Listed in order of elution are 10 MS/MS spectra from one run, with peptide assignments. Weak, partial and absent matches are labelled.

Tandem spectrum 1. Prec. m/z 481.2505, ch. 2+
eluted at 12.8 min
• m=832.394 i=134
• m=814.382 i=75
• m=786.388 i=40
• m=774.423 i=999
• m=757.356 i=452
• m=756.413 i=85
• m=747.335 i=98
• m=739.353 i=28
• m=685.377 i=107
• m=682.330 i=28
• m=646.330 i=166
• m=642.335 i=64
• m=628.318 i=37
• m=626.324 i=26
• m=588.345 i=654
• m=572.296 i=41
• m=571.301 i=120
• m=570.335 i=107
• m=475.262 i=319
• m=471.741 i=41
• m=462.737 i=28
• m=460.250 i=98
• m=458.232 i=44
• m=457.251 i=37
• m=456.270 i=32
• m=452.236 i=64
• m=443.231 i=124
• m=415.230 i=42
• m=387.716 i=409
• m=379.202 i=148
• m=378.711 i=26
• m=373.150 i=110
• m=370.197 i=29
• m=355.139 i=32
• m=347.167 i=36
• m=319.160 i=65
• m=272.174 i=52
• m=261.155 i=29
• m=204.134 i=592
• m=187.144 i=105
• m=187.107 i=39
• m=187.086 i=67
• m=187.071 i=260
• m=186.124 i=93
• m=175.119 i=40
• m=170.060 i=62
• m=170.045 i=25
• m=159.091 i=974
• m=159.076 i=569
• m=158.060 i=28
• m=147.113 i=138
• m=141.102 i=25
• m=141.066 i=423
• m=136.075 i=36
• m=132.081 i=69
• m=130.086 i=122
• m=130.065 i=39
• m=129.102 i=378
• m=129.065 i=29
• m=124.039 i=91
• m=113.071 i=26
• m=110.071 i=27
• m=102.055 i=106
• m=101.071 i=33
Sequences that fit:
  GEWLRDGK selected as M+1, probability 0.99
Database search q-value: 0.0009 | Observed mass: 960.486 Da (M+1 peak) | Residues whose order the peaks leave open: none
What each peak is: Imm-E = 102.055 | y(1)-H2O = 129.102 | y(1)-NH3 = 130.086 | y(1) = 147.113 | a(2) = 159.076 | Imm-W = 159.091 | y(2)-H2O = 186.124 | b(2) = 187.071 | y(2)-NH3 = 187.107 | y(2) = 204.134 | y(3) = 319.160 | b(3)-H2O = 355.139 | b(3) = 373.150 | y(6)-H2O++ = 378.711 | y(6)-NH3++ = 379.202 | y(6)++ = 387.716 | y(7)-H2O++ = 443.231 | y(7)++ = 452.236 | int. WLR = 456.270 | y(4)-H2O = 457.251 | y(4)-NH3 = 458.232 | precursor-H2O++ = 471.741 | y(4) = 475.262 | y(5)-H2O = 570.335 | int. WLRD = 571.301 | y(5) = 588.345 | b(5) = 642.335 | b(6)-H2O = 739.353 | y(6)-H2O = 756.413 | b(6) = 757.356 | y(6) = 774.423 | a(7) = 786.388 | b(7) = 814.382

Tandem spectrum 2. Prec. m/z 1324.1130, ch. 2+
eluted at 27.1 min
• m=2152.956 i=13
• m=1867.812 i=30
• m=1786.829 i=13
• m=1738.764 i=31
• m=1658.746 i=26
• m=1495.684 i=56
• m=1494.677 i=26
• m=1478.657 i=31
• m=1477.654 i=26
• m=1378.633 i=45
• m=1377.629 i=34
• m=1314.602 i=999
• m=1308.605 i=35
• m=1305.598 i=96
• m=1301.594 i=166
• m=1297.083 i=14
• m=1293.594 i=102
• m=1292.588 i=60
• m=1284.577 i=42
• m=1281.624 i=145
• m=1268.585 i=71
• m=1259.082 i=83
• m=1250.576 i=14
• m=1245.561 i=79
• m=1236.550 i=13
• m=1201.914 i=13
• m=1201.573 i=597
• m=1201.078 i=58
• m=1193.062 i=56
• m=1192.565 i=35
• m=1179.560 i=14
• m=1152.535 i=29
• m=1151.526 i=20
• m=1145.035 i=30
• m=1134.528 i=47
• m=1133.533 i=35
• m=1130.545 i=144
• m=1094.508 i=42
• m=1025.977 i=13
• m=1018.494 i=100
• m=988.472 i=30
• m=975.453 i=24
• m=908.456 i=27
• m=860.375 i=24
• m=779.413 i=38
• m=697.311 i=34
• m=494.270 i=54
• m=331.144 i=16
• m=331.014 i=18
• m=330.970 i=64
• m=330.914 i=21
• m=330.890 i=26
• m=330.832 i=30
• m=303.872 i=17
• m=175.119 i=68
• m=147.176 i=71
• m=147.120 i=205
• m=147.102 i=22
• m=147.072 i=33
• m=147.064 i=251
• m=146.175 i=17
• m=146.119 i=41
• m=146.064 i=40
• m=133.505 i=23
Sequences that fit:
  EDITHTYKYPEGSSEEREAFTR selected as M+2, probability 0.90
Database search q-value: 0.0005 | Observed mass: 2646.211 Da (M+2 peak) | Residues whose order the peaks leave open: E1-D2, I3-T6, P10-E11, G12-E15, R17-E18, A19-T21
What each peak is: y(1) = 175.119 | y(4) = 494.270 | b(6) = 697.311 | y(6) = 779.413 | b(7) = 860.375 | y(7) = 908.456 | b(8) = 988.472 | b(9)-H2O = 1133.533 | b(9)-H2O iso1 = 1134.528 | b(9) = 1151.526 | b(9) iso1 = 1152.535 | y(20)-NH3++ = 1192.565 | y(20)-NH3++ iso1 = 1193.062 | y(20)++ = 1201.078 | y(20)++ iso1 = 1201.573 | y(11)-H2O = 1250.576 | y(11) = 1268.585 | precursor-NH3++ = 1314.602 | b(11) = 1377.629 | b(11) iso1 = 1378.633 | y(13)-NH3 = 1477.654 | y(13)-NH3 iso1 = 1478.657 | y(13) = 1494.677 | y(13) iso1 = 1495.684

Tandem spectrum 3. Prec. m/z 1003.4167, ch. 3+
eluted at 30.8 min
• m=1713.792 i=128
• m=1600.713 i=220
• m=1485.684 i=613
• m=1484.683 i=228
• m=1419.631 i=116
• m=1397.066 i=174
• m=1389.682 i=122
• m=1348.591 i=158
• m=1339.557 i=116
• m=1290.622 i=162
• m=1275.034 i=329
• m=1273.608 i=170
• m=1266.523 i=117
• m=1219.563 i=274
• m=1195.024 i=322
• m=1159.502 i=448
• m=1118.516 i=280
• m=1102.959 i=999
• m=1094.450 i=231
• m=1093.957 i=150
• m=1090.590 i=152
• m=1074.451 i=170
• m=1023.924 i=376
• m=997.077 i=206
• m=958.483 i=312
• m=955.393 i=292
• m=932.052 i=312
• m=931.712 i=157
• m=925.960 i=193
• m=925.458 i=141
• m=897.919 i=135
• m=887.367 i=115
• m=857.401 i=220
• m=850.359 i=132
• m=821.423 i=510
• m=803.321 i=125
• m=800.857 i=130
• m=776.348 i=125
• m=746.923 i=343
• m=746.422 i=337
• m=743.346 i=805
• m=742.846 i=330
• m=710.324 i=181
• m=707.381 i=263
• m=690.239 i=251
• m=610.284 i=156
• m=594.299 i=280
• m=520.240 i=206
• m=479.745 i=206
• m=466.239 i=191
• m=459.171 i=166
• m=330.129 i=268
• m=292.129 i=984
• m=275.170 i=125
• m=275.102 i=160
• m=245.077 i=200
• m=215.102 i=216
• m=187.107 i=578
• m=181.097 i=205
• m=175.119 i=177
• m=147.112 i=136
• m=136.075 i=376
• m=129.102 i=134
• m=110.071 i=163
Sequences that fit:
  DVDEC(cam)ALGTHNC(cam)SEAETC(cam)HNIQGSFR selected as M+1, probability 0.99
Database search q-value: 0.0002 | Observed mass: 3007.228 Da (M+1 peak) | Residues whose order the peaks leave open: D1-V2, N11-E14, G23-F25
What each peak is: Imm-H = 110.071 | y(1) = 175.119 | a(2) = 187.107 | b(2) = 215.102 | int. DE = 245.077 | int. GSF = 292.129 | b(3) = 330.129 | b(4) = 459.171 | y(4) = 466.239 | y(8)++ = 479.745 | y(5) = 594.299 | y(10)++ = 610.284 | b(6) = 690.239 | y(6) = 707.381 | y(12)++ = 710.324 | b(7) = 803.321 | y(7) = 821.423 | y(24)+++ = 931.712 | y(24)+++ iso1 = 932.052 | y(16)++ = 955.393 | y(8) = 958.483 | precursor-H2O+++ = 997.077 | y(17)++ = 1023.924 | y(18)++ = 1074.451 | y(19)-H2O++ = 1093.957 | y(19)-NH3++ = 1094.450 | y(19)++ = 1102.959 | y(9) = 1118.516 | y(20)++ = 1159.502 | y(21)++ = 1195.024 | y(10) = 1219.563 | y(22)-NH3++ = 1266.523 | y(22)++ = 1275.034 | y(23)++ = 1339.557 | y(11) = 1348.591 | y(24)++ = 1397.066 | y(12) = 1419.631

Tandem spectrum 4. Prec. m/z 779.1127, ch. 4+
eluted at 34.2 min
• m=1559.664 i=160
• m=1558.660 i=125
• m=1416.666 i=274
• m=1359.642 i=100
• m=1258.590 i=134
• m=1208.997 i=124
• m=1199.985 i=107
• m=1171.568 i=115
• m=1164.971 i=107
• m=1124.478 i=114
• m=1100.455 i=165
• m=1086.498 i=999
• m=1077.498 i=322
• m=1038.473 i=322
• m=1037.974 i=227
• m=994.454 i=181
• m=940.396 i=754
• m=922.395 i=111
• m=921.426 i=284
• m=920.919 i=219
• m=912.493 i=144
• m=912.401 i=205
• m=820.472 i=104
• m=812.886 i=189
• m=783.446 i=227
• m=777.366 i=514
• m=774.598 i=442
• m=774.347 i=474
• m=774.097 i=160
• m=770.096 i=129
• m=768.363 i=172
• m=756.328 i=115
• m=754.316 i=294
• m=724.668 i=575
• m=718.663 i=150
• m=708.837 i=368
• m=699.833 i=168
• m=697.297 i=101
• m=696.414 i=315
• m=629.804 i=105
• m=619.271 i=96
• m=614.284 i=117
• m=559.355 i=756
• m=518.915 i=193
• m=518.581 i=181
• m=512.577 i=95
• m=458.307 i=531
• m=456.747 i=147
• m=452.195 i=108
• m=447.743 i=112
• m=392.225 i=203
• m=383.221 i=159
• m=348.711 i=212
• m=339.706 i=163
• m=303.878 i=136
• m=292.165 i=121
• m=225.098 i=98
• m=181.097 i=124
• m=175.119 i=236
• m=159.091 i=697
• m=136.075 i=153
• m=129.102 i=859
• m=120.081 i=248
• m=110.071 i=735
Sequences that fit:
  KYC(cam)SGTGWPSFSEAHGTSGSDESHTGILR selected as M+2, probability 0.90
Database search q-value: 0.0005 | Observed mass: 3112.422 Da (M+2 peak) | Residues whose order the peaks leave open: K1-Y2, S4-T6, S12-E13, G19-D21, G26-L28
What each peak is: Imm-H = 110.071 | Imm-F = 120.081 | Imm-Y = 136.075 | Imm-W = 159.091 | y(1) = 175.119 | int. SH = 225.098 | b(2) = 292.165 | y(6)-H2O++ = 339.706 | y(6)++ = 348.711 | y(7)-H2O++ = 383.221 | y(7)++ = 392.225 | y(8)-H2O++ = 447.743 | b(3) = 452.195 | y(8)++ = 456.747 | y(4) = 458.307 | y(15)+++ = 518.581 | y(15)+++ iso1 = 518.915 | y(5) = 559.355 | y(18)+++ = 614.284 | int. PSFSEA = 619.271 | y(12)++ = 629.804 | y(6) = 696.414 | b(6) = 697.297 | y(14)-H2O++ = 699.833 | y(14)++ = 708.837 | y(21)+++ = 724.668 | b(7) = 754.316 | y(15)-H2O++ = 768.363 | precursor-H2O++++ = 774.097 | precursor-NH3++++ = 774.347 | precursor-NH3++++ iso1 = 774.598 | y(15)++ = 777.366 | y(7) = 783.446 | y(16)++ = 812.886 | y(18)-NH3++ = 912.401 | y(8) = 912.493 | y(18)++ = 920.919 | y(18)++ iso1 = 921.426 | b(8) = 940.396 | y(19)++ = 994.454 | y(20)++ = 1037.974 | y(20)++ iso1 = 1038.473 | y(21)-H2O++ = 1077.498 | y(21)++ = 1086.498 | b(21)++ = 1100.455 | b(10) = 1124.478 | b(22)++ = 1164.971 | y(11) = 1171.568 | b(23)-NH3++ = 1199.985 | y(12) = 1258.590 | y(13) = 1359.642 | y(14) = 1416.666 | b(14) = 1558.660 | b(14) iso1 = 1559.664

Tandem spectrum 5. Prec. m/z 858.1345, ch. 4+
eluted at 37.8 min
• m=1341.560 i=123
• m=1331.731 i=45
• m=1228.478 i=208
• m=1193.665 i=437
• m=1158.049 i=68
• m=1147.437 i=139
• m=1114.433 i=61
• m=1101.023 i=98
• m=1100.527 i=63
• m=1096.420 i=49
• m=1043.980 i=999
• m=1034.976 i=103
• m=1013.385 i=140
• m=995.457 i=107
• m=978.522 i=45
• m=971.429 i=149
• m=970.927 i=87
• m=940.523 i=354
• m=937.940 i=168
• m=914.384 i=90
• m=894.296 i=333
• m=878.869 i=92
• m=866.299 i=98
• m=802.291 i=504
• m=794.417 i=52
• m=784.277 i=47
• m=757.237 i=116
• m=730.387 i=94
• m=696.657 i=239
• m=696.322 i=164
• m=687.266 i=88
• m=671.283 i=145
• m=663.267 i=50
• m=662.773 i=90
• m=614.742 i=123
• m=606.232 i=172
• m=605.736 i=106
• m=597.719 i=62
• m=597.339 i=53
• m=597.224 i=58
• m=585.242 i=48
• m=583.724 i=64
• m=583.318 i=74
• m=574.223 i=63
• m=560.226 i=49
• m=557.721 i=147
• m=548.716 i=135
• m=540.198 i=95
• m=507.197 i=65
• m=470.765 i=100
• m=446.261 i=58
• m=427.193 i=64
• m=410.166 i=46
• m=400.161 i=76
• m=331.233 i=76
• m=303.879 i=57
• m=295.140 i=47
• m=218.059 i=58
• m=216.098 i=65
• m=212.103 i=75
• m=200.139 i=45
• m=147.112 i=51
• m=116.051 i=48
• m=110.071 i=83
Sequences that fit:
  GC(cam)GQHFDPNTNLPDSC(cam)C(cam)HHPGVPIFHDALK selected as M+2, probability 0.99
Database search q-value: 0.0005 | Observed mass: 3428.509 Da (M+2 peak) | Residues whose order the peaks leave open: G1-C2, G3-H5, P8-N9, S15-H19, P20-V22, P23-I24, A28-L29
What each peak is: Imm-H = 110.071 | y(1) = 147.112 | int. PN = 212.103 | int. NT = 216.098 | b(2) = 218.059 | y(3) = 331.233 | int. HFD = 400.161 | int. PNTN = 427.193 | y(4) = 446.261 | y(8)++ = 470.765 | b(9)++ = 507.197 | b(5) = 540.198 | b(10)-H2O++ = 548.716 | b(10)++ = 557.721 | y(5) = 583.318 | y(11)++ = 597.339 | b(11)-H2O++ = 605.736 | b(11)-NH3++ = 606.232 | b(11)++ = 614.742 | b(12)-NH3++ = 662.773 | b(12)++ = 671.283 | b(6) = 687.266 | y(18)+++ = 696.322 | y(18)+++ iso1 = 696.657 | y(6) = 730.387 | int. PDSC(cam)C(cam)H = 757.237 | b(7)-H2O = 784.277 | b(7) = 802.291 | y(16)++ = 937.940 | y(8) = 940.523 | y(17)++ = 995.457 | b(9) = 1013.385 | y(18)-H2O++ = 1034.976 | y(18)++ = 1043.980 | b(10)-H2O = 1096.420 | y(19)++ = 1100.527 | y(19)++ iso1 = 1101.023 | b(10) = 1114.433 | y(11) = 1193.665 | b(11) = 1228.478 | b(12) = 1341.560

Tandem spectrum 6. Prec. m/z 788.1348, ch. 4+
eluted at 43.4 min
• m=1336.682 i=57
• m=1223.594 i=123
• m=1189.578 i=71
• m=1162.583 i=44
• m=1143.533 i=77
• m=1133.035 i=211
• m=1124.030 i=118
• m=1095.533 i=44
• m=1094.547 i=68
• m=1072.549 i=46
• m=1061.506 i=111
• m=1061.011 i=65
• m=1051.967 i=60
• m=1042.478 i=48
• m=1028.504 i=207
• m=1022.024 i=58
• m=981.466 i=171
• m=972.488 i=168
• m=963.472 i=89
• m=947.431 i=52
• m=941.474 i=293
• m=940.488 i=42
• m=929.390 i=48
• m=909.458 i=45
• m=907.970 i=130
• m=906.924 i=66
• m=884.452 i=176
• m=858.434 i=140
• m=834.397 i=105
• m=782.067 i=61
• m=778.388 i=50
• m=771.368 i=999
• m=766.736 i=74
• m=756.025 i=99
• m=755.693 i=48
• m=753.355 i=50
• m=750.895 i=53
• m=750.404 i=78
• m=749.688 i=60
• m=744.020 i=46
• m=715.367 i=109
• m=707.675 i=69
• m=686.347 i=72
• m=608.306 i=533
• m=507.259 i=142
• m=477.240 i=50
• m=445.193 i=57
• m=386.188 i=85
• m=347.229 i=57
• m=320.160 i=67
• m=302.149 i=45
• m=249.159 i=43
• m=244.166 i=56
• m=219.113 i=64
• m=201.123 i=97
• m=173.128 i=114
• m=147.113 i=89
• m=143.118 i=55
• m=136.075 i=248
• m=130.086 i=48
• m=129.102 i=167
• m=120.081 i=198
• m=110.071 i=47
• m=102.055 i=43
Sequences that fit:
  LSEDKGGFFLEIHKTDTSDSGLYTC(cam)TVK selected as M+1, probability 0.99
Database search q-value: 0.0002 | Observed mass: 3148.510 Da (M+1 peak) | Residues whose order the peaks leave open: L1-S2, E3-D4, K5-F8, H13-D16, T17-S18, T26-V27
What each peak is: Imm-E = 102.055 | Imm-H = 110.071 | Imm-F = 120.081 | y(1)-H2O = 129.102 | y(1)-NH3 = 130.086 | Imm-Y = 136.075 | y(1) = 147.113 | a(2) = 173.128 | b(2) = 201.123 | y(3) = 347.229 | y(6)++ = 386.188 | b(4) = 445.193 | y(4) = 507.259 | y(5) = 608.306 | b(19)+++ = 707.675 | y(6)-H2O = 753.355 | b(21)+++ = 755.693 | b(21)+++ iso1 = 756.025 | y(6) = 771.368 | b(8) = 834.397 | y(7) = 884.452 | y(16)++ = 906.924 | b(16)++ = 909.458 | y(8) = 941.474 | y(17)++ = 963.472 | b(9) = 981.466 | y(9) = 1028.504 | b(19)++ = 1061.011 | b(19)++ iso1 = 1061.506 | b(10) = 1094.547 | b(21)-H2O++ = 1124.030 | b(21)++ = 1133.035 | y(10) = 1143.533 | b(22)++ = 1189.578 | b(11) = 1223.594 | b(12) = 1336.682

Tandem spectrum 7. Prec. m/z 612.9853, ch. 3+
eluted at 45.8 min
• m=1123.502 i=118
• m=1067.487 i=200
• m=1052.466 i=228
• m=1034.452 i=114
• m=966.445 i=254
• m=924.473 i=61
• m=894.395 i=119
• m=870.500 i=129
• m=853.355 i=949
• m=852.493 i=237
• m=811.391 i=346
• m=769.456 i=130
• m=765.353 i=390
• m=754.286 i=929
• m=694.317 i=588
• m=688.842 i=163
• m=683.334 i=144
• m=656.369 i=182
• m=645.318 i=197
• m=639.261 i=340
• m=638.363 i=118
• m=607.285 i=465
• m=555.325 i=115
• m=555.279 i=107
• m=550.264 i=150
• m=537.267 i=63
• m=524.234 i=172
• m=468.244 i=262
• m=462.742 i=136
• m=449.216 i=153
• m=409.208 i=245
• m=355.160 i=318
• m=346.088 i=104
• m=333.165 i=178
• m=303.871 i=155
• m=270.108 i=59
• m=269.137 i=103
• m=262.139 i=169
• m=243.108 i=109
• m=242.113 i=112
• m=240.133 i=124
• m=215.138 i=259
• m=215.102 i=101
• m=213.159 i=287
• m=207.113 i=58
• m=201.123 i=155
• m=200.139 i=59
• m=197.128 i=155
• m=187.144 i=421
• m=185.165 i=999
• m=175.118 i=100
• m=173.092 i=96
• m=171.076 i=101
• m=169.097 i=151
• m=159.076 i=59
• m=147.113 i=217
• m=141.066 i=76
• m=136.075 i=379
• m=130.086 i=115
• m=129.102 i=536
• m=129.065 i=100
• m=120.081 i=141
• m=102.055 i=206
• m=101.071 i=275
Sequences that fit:
  AKNQITLTLVDDDFDK selected as M+1, probability 0.99
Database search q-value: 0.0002 | Observed mass: 1835.934 Da (M+1 peak) | Residues whose order the peaks leave open: A1-K2, N3-I5
What each peak is: Imm-Q = 101.071 | Imm-F = 120.081 | y(1)-H2O = 129.102 | y(1)-NH3 = 130.086 | y(1) = 147.113 | b(2) = 200.139 | y(2) = 262.139 | int. DDD = 346.088 | y(3) = 409.208 | y(4) = 524.234 | b(5) = 555.325 | b(6)-H2O = 638.363 | y(5) = 639.261 | b(6) = 656.369 | y(6) = 754.286 | b(7) = 769.456 | b(8)-H2O = 852.493 | y(7) = 853.355 | b(8) = 870.500 | y(8) = 966.445 | y(9) = 1067.487

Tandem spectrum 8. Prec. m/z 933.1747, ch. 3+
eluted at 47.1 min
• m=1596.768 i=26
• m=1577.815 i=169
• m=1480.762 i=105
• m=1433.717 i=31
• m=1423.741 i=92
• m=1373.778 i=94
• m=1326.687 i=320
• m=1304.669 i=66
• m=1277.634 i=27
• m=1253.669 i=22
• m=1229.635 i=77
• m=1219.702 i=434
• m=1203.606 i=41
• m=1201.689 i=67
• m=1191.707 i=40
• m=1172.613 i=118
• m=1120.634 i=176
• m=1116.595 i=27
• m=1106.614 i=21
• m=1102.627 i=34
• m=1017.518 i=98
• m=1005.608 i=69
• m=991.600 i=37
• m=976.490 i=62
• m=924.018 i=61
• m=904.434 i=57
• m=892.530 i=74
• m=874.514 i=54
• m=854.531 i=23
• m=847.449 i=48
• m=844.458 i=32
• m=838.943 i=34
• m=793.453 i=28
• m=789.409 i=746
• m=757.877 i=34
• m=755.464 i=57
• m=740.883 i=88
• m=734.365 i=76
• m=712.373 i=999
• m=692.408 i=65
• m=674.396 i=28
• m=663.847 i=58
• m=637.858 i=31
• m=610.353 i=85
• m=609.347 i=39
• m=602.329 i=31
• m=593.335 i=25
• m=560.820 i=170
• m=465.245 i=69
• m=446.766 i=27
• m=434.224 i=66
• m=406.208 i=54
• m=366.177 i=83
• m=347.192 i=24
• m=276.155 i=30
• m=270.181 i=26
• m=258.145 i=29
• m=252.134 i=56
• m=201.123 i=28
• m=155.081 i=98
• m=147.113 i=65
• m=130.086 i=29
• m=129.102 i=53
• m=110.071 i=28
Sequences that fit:
  VEHVKVTVLDVPGPPGPVEISNVSAEK selected as M+1, probability 0.99
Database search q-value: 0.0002 | Observed mass: 2796.502 Da (M+1 peak) | Residues whose order the peaks leave open: V1-H3, P17-V18, S21-V23
What each peak is: Imm-H = 110.071 | y(1)-H2O = 129.102 | y(1)-NH3 = 130.086 | y(1) = 147.113 | int. PG = 155.081 | a(2) = 201.123 | int. PGP = 252.134 | y(2)-H2O = 258.145 | y(2) = 276.155 | y(3) = 347.192 | b(3) = 366.177 | int. PGPPG = 406.208 | y(4) = 434.224 | b(8)++ = 446.766 | b(4) = 465.245 | b(10)++ = 560.820 | b(5) = 593.335 | b(11)++ = 610.353 | y(13)++ = 663.847 | b(6)-H2O = 674.396 | b(6) = 692.408 | y(14)++ = 712.373 | y(7) = 734.365 | y(15)++ = 740.883 | y(16)++ = 789.409 | b(7) = 793.453 | y(17)++ = 838.943 | y(8) = 847.449 | b(8)-H2O = 874.514 | b(8) = 892.530 | y(9) = 976.490 | b(9) = 1005.608 | b(10)-H2O = 1102.627 | b(10) = 1120.634 | y(11) = 1172.613 | a(11) = 1191.707 | b(11)-H2O = 1201.689 | b(11) = 1219.702 | y(12) = 1229.635 | y(13) = 1326.687 | b(13) = 1373.778 | y(14) = 1423.741 | y(15) = 1480.762 | y(16) = 1577.815

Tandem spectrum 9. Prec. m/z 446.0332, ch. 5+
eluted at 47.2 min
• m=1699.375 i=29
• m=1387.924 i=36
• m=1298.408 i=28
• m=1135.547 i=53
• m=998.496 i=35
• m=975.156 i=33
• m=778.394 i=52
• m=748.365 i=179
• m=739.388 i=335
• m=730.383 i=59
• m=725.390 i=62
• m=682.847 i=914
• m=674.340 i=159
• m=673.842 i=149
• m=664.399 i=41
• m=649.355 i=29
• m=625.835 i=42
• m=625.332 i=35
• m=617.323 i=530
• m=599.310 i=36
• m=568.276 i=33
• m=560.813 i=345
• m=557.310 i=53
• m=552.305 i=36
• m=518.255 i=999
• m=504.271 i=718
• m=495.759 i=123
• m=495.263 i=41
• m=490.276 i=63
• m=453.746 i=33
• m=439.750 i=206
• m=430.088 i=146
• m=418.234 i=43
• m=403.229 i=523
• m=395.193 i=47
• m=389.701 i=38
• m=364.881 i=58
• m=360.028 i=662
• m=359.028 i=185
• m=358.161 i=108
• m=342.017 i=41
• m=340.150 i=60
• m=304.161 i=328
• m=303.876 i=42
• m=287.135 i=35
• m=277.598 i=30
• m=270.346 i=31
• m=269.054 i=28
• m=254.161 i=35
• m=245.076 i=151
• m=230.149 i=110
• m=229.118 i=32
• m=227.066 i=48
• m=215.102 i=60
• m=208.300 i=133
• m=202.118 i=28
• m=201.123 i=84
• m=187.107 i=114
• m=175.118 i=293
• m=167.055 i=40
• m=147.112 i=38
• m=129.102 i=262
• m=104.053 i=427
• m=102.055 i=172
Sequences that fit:
  TKHRLQNEIEDLMVDVER selected as M+1, probability 0.99
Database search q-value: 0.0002 | Observed mass: 2225.130 Da (M+1 peak) | Residues whose order the peaks leave open: T1-K2, H3-N7
What each peak is: Imm-E = 102.055 | Imm-M = 104.053 | y(1) = 175.118 | int. VD-CO = 187.107 | int. DL-CO = 201.123 | y(3)++ = 202.118 | int. VD = 215.102 | int. ED-H2O = 227.066 | int. DL = 229.118 | b(2) = 230.149 | int. ED = 245.076 | y(2)-NH3 = 287.135 | y(2) = 304.161 | int. IED-H2O = 340.150 | int. IED = 358.161 | y(3) = 403.229 | b(7)++ = 439.750 | b(8)-H2O++ = 495.263 | b(8)-NH3++ = 495.759 | b(8)++ = 504.271 | y(4) = 518.255 | b(9)-NH3++ = 552.305 | b(9)++ = 560.813 | y(5)-H2O = 599.310 | y(5) = 617.323 | b(10)++ = 625.332 | b(10)++ iso1 = 625.835 | b(11)-H2O++ = 673.842 | b(11)-H2O++ iso1 = 674.340 | b(11)++ = 682.847 | b(12)-H2O++ = 730.383 | b(12)++ = 739.388 | y(6) = 748.365 | y(16)++ = 998.496

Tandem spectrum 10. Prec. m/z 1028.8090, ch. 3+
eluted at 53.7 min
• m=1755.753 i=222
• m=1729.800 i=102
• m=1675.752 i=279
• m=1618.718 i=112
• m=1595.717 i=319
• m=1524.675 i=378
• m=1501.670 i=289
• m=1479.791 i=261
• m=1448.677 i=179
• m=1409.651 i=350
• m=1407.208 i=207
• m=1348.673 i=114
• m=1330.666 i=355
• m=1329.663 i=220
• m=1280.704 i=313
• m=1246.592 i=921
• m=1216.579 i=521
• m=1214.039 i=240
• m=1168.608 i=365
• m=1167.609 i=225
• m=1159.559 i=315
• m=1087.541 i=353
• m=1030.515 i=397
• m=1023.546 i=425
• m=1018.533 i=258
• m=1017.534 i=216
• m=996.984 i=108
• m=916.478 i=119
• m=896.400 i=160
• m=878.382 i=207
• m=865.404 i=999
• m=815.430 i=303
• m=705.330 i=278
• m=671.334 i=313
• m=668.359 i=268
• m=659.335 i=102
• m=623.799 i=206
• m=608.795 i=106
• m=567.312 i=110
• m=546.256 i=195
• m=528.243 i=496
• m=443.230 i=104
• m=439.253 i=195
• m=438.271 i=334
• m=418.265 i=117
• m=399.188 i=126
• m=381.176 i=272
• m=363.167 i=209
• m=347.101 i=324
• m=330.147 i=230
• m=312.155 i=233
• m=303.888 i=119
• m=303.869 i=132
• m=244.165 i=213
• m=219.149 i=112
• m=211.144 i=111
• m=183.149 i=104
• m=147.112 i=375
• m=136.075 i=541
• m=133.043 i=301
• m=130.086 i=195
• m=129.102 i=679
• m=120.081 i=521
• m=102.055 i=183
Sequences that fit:
  ELSS(-h2o)FIDKGQELC(cam)ADYSENTFTEYKK, probability 0.50
  ELS(-h2o)SFIDKGQELC(cam)ADYSENTFTEYKK, probability 0.30
  E(-h2o)LSSFIDKGQELC(cam)ADYSENTFTEYKK, probability 0.10
Same sequence; the site is what is uncertain.
Observed mass: 3083.405 Da
What each peak is (first sequence): a(1) = 102.055 | Imm-F = 120.081 | y(1)-H2O = 129.102 | y(1)-NH3 = 130.086 | Imm-C(cam) = 133.043 | Imm-Y = 136.075 | y(1) = 147.112 | b(3)-H2O = 312.155 | int. C(cam)AD = 347.101 | int. NTF = 363.167 | b(4)-H2O = 381.176 | b(4) = 399.188 | y(3) = 438.271 | b(5)-H2O = 528.243 | b(5) = 546.256 | y(4) = 567.312 | b(11)++ = 608.795 | y(10)++ = 623.799 | b(6) = 659.335 | y(5) = 668.359 | y(11)++ = 705.330 | y(6) = 815.430 | y(14)++ = 878.382 | y(7) = 916.478 | y(8) = 1030.515 | b(10) = 1087.541 | y(9) = 1159.559 | b(11) = 1216.579 | y(10) = 1246.592 | b(12) = 1329.663 | b(12) iso1 = 1330.666 | y(11) = 1409.651 | y(12) = 1524.675 | y(13) = 1595.717 | b(15) = 1675.752 | y(14) = 1755.753

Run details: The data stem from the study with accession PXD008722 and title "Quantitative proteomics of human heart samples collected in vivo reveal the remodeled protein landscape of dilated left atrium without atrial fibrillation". Sample from Homo sapiens. Sample details: material: right atrium biopsy; clinical group: mitral valve regurgitation; fraction: 8. Digestion: trypsin. The spectra come from Q Exactive, and fragmentation was by HCD.